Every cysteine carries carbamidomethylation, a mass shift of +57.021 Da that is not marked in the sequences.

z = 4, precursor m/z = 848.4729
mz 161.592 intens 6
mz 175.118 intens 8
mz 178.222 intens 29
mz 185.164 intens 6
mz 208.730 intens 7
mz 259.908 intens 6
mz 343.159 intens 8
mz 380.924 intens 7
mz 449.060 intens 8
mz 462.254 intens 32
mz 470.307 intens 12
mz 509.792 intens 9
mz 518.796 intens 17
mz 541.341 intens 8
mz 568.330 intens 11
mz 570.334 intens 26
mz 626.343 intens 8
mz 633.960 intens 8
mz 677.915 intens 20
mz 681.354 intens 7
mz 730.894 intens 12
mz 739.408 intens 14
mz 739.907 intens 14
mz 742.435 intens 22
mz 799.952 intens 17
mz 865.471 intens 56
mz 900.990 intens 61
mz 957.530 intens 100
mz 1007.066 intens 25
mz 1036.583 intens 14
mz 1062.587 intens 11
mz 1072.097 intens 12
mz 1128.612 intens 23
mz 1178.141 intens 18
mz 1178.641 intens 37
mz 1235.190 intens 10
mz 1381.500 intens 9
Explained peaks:
- 175.118: y1
- 470.307: y4
- 541.341: y5
- 677.915: y12^2
- 742.435: y13^2
- 799.952: y14^2
- 865.471: y15^2
- 900.990: y16^2
- 957.530: y17^2
- 1007.066: y18^2
- 1128.612: y20^2
- 1178.141: y21^2
- 570.334: b5
- 462.254: b8^2
- 1036.583: b9
- 518.796: b9^2
- 568.330: b10^2
- 739.408: b13^2
- 1062.587: y19-NH3^2
- 509.792: b9-H2O^2
- 681.354: b12-NH3^2
- 730.894: b13-NH3^2
- 343.159: internal VDQ
- 739.907: b13^2 iso1
- 1178.641: y21^2 iso1
First choice: IARQTPQQIVDQVLAMDEGLRFQVLAPVVR
Confidence in the match: 0.90
Chemical formula: C150H252N44O43S
Monoisotopic mass: 3389.8606 Da
Precursor error: +0.6 ppm
Share of listed intensity explained: 84%
Bond coverage: 14 of 29
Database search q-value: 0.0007
Organism: Mycolicibacterium smegmatis
Order not fixed by the main ion series: I1-T5, P6-Q8, D11-Q12, G19-L25, P27-V29

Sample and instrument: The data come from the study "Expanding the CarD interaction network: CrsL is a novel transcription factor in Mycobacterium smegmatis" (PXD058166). The origin of the sample is Mycolicibacterium smegmatis. Sample conditions: material: cells; genotype: wild type (untagged); time: exponential phase (6 h); medium: Middlebrook 7H9 with 0.2% glycerol and 0.05% Tween 80; extract: anti-FLAG immunoprecipitation eluate. Proteins were digested with trypsin. Instrument used: Orbitrap Fusion Lumos. Fragmentation used: HCD.